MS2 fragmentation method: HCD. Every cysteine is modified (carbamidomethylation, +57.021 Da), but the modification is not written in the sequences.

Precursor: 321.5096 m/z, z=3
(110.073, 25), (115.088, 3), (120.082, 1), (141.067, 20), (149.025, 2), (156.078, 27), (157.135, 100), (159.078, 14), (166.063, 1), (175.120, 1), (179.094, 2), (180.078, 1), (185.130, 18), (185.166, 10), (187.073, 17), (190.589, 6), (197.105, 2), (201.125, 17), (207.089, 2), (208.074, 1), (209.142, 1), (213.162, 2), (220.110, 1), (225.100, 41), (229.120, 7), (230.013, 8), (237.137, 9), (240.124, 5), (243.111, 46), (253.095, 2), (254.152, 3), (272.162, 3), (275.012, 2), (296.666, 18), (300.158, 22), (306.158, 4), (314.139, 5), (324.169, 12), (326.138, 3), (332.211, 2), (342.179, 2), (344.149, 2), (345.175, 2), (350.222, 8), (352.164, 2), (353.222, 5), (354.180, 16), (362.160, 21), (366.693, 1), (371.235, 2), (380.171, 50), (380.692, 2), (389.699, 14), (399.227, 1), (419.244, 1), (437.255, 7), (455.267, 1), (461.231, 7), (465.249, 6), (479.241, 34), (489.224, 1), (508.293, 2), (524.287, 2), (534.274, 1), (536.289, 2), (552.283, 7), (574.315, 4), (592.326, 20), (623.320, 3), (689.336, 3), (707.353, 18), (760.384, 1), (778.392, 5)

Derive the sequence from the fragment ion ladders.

Since the precursor at m/z 321.5096 has charge 3+, its neutral mass is 961.507 Da.

The y series goes from the C-terminus, and its starting value is water plus a proton (19.018):
y1 156.078: +137.060 = H
y2 243.111: +87.033 = S
y3 380.171: +137.060 = H
y4 479.241: +99.070 = V
y5 592.326: +113.085 = L/I
y6 707.353: +115.027 = D
y7 778.392: +71.039 = A
Spacing between the final y ion and MH+: 184.12 = perhaps A + L/I (order unknown)

The steps fix <184.12>ADLVHSH, where a mass stands for residues that they leave open. Read L as L or I.

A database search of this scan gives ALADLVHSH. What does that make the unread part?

- AL: calculated 184.121, observed 184.12
Its calculated mass is 961.498 Da, and the precursor gives 961.507.

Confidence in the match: 99%
Assigned peaks: 156.08 (y1) | 243.11 (y2) | 380.17 (y3) | 190.59 (y3++) | 479.24 (y4) | 240.12 (y4++) | 592.33 (y5) | 296.67 (y5++) | 707.35 (y6) | 354.18 (y6++) | 778.39 (y7) | 389.70 (y7++) | 185.13 (b2) | 225.10 (y2-H2O) | 362.16 (y3-H2O) | 461.23 (y4-H2O) | 574.32 (y5-H2O) | 689.34 (y6-H2O) | 345.18 (y6-H2O++) | 760.38 (y7-H2O) | 380.69 (y7-H2O++) | 157.14 (a2) | 159.08 (int(AD-CO)) | 185.17 (int(LV-CO)) | 187.07 (int(AD)) | 201.13 (int(DL-CO)) | 209.14 (int(VH-CO)) | 213.16 (int(LV)) | 229.12 (int(DL)) | 237.14 (int(VH)) | 300.16 (int(LAD)) | 306.16 (int(VHS-H2O)) | 324.17 (int(VHS)) | 350.22 (int(LVH)) | 399.23 (int(ADLV)) | 437.26 (int(LVHS)) | 465.25 (int(DLVH)) | 110.07 (imm H)